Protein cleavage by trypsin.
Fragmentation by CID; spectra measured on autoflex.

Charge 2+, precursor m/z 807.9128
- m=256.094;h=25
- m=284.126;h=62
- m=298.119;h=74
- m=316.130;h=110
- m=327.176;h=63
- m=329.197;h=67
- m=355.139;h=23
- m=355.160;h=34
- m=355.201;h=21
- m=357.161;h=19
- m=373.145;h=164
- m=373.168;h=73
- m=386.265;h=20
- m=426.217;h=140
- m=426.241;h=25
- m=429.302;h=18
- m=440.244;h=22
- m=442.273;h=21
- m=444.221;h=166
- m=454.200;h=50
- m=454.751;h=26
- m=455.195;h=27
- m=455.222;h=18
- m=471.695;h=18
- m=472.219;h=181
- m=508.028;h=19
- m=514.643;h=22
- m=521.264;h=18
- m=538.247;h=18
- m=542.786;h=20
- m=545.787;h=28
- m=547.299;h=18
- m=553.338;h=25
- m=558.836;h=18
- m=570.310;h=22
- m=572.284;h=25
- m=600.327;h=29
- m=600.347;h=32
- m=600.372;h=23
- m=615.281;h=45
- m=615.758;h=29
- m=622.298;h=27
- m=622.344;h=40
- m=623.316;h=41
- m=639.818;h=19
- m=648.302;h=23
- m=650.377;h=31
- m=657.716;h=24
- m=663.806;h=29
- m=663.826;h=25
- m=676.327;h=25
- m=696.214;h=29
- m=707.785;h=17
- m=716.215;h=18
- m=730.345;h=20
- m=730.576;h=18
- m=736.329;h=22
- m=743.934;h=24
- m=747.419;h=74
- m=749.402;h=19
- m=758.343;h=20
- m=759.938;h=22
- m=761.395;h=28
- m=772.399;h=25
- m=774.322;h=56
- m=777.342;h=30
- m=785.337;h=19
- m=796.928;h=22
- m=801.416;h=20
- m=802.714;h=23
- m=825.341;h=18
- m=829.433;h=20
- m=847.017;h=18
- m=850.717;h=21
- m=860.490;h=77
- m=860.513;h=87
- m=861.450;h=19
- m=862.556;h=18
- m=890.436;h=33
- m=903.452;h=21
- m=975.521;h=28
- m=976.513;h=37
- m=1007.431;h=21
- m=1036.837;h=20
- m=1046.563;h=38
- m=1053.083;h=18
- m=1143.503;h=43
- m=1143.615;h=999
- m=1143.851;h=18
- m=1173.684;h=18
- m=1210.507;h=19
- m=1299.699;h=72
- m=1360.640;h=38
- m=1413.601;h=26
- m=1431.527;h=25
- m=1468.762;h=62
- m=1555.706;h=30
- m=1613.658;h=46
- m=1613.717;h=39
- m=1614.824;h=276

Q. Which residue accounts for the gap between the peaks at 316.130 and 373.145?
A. Delta = 57.015; match: glycine (G) (residue mass 57.021).

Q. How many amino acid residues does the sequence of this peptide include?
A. It contains 15 residues.

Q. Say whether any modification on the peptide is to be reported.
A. No, none to report.

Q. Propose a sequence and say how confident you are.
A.
  EWGVPADLFGTLPGR (high)

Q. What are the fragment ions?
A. 284.126 -> internal PAD, 298.119 -> b2-H2O, 316.130 -> b2, 329.197 -> y3, 355.139 -> b3-H2O, 373.145 -> b3, 442.273 -> y4, 444.221 -> a4, 454.200 -> b4-H2O, 472.219 -> b4, 600.347 -> y6, 622.298 -> b6-H2O, 747.419 -> y7, 860.490 -> y8, 975.521 -> y9, 1046.563 -> y10, 1143.615 -> y11, 1299.699 -> y13, 1468.762 -> y14-NH3, 1614.824 -> prec

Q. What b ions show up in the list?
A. b2, b3 and b4.

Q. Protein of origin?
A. Peroxiredoxin Q, chloroplastic (Os06g0196300, P0C5D5), residues 168 to 182.

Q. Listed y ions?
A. y3, y4, y6, y7, y8, y9, y10, y11 and y13.

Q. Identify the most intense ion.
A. The peak at m/z 1143.615 is assigned to y11, which represents the last 11 residues (PADLFGTLPGR), charge 1+.